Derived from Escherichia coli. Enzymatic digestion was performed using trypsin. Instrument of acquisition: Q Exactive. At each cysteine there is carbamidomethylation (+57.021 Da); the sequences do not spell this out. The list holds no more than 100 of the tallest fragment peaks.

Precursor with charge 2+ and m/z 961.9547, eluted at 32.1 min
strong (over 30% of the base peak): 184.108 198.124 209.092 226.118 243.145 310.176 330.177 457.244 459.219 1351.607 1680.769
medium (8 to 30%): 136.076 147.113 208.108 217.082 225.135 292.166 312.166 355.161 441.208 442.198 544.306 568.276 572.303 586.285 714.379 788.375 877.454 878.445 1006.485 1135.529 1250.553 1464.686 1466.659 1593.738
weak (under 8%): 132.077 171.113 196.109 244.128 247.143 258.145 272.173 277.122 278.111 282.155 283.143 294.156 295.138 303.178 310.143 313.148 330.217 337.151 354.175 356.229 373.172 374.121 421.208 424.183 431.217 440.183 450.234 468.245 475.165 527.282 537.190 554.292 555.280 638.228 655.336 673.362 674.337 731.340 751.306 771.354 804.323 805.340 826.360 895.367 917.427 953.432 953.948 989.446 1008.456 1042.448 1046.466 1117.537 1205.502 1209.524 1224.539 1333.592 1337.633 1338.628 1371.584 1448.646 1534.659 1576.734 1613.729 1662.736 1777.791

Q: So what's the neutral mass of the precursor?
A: Result 1921.895 Da; calc: (m/z − 1.00728) × 2.

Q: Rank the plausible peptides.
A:
  NKSEITDEEYKEFYK - very high

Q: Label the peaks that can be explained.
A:
  147.113 y1
  310.176 y2
  457.244 y3
  586.285 y4
  714.379 y5
  877.454 y6
  1006.485 y7
  1135.529 y8
  568.276 y8++
  1250.553 y9
  1351.607 y10
  1464.686 y11
  1593.738 y12
  1680.769 y13
  243.145 b2
  330.177 b3
  459.219 b4
  572.303 b5
  788.375 b7
  917.427 b8
  1046.466 b9
  1209.524 b10
  1337.633 b11
  1466.659 b12
  1613.729 b13
  292.166 y2-H2O
  989.446 y7-NH3
  1333.592 y10-H2O
  1662.736 y13-H2O
  225.135 b2-H2O
  226.118 b2-NH3
  312.166 b3-H2O
  313.148 b3-NH3
  441.208 b4-H2O
  442.198 b4-NH3
  554.292 b5-H2O
  555.280 b5-NH3
  655.336 b6-H2O
  771.354 b7-NH3
  1448.646 b12-H2O
  544.306 a5
  953.432 parent-NH3++
  217.082 SE internal
  258.145 KE internal
  374.121 DEE internal
  421.208 EYK internal
  440.183 EFY internal
  475.165 TDEE internal
  136.076 immonium Y
  1338.628 b11 isotope